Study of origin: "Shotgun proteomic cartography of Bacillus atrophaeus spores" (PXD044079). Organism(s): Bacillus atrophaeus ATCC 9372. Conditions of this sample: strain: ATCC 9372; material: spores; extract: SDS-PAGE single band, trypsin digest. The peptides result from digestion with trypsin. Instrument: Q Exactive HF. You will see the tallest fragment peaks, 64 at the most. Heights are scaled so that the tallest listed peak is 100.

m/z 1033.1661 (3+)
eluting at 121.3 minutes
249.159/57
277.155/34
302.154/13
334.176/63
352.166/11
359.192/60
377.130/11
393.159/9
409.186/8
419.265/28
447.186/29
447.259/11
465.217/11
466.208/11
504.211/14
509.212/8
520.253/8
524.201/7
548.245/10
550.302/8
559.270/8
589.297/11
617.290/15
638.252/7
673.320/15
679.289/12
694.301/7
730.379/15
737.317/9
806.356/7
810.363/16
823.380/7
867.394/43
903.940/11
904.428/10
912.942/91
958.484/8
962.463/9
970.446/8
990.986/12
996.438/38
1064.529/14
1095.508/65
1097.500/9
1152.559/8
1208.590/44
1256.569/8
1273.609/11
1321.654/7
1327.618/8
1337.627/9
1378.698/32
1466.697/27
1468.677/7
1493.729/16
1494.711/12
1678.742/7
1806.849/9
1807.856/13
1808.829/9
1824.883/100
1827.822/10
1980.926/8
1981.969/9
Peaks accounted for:
1824.883 → y17
912.942 → y17++
1095.508 → y10
334.176 → b3
359.192 → y3
249.159 → a2
1208.590 → y11
867.394 → y8
996.438 → y9
277.155 → b2
1378.698 → y13
447.186 → int PSFD
419.265 → a4
810.363 → y7
1493.729 → y14
673.320 → y6
617.290 → int PSFDGL
504.211 → int PSFDG
1064.529 → y20++
302.154 → int GIM
1807.856 → y17-NH3
990.986 → y19++
466.208 → int NFFG
447.259 → b4
377.130 → int MMN
352.166 → int FFG
903.940 → y17-H2O++
1273.609 → b11
904.428 → y17-NH3++
962.463 → y18++
1806.849 → y17-H2O
393.159 → int MNF
970.446 → b8
409.186 → int NFF
559.270 → y5
1256.569 → b11-NH3
823.380 → b7
806.356 → b7-NH3
524.201 → int MMNF
Possible peptides:
#1 YIGIMMNFFGVPSFDGLIVEGHNAEPDK, near certain
PTMs: none | Chemical formula: C142H209N33O41S2 | Precursor error: +1.3 ppm | Backbone bonds with an ion: 18 of 27 | Protein's organism: Bacillus atrophaeus | Residues the ladder does not order: Y1-I2, M5-N7, P12-F14, G16-L17, A24-E25, P26-K28